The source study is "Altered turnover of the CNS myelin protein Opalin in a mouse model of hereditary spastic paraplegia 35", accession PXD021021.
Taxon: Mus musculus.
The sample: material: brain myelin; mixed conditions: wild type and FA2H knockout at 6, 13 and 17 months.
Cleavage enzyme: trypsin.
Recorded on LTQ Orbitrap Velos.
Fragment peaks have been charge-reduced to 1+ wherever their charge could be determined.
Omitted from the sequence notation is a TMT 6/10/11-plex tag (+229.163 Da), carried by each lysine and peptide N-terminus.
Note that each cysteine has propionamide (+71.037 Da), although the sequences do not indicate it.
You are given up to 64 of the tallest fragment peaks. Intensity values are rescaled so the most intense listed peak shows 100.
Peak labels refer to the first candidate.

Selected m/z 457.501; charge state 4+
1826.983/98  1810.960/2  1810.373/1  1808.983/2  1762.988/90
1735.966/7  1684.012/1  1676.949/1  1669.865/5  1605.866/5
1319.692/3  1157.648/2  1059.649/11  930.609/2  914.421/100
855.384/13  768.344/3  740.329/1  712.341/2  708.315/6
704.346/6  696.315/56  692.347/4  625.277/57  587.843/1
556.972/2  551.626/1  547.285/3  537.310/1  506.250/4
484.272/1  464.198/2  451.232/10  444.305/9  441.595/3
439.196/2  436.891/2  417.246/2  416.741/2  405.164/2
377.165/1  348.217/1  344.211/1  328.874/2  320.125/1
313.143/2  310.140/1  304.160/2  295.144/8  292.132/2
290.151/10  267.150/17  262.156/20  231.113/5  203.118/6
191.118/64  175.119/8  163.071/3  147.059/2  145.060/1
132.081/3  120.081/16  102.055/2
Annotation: y1 175.119, y3 444.305, y5 930.609, y6 1059.649, y7 2+ 587.843, y9 3+ 484.272, b2 506.250, b4 768.344, b7 2+ 692.347, b9 3+ 551.626, y7-NH3 1157.648, b4-CH4SO 704.346, b7-CH4SO 1319.692, prec 1826.983, Imm-E 102.055, Imm-F 120.081
Sequences that fit:
1. M[+15.9949]EFDEKELRR - 90%
Modified residues: oxidation on M1
Formula: C73[13C]8H133N19[15N]2O24S
Share of listed intensity explained: 24%
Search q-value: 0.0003
Order not shown by the fragments: K6-E7, L8-R9